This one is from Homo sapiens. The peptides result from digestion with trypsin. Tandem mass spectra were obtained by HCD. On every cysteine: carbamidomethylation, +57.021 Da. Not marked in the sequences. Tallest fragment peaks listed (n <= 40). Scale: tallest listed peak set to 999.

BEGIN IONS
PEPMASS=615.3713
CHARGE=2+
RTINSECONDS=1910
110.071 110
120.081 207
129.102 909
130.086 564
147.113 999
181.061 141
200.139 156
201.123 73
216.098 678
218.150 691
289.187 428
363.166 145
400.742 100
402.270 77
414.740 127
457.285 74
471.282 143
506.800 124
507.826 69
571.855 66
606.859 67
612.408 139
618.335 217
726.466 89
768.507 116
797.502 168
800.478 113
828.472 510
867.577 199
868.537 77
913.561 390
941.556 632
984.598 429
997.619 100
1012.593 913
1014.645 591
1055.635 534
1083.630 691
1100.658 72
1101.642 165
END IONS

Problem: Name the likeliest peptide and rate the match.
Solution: SQFVRPLIAAK
Estimated confidence: 99%

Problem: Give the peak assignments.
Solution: 147.11 = y1 | 218.15 = y2 | 289.19 = y3 | 402.27 = y4 | 612.41 = y6 | 768.51 = y7 | 867.58 = y8 | 1014.65 = y9 | 507.83 = y9^2+ | 571.86 = y10^2+ | 216.10 = b2 | 363.17 = b3 | 618.34 = b5 | 828.47 = b7 | 414.74 = b7^2+ | 941.56 = b8 | 471.28 = b8^2+ | 1012.59 = b9 | 506.80 = b9^2+ | 1083.63 = b10 | 129.10 = y1-H2O | 130.09 = y1-NH3 | 200.14 = y2-H2O | 201.12 = y2-NH3 | 997.62 = y9-NH3 | 800.48 = a7 | 913.56 = a8 | 984.60 = a9 | 1055.64 = a10 | 606.86 = parent-NH3^2+ | 120.08 = F immonium

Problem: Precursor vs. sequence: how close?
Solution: The calculated value is m/z 615.3719, and the resulting error is -0.9 ppm.

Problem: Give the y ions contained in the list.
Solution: y1, y2, y3, y4, y6, y7, y8, y9 and y10.

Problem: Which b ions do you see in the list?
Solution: b2, b3, b5, b7, b8, b9 and b10.

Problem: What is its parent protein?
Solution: Chromodomain-helicase-DNA-binding protein 4 (CHD4, Q14839), residues 182 to 192.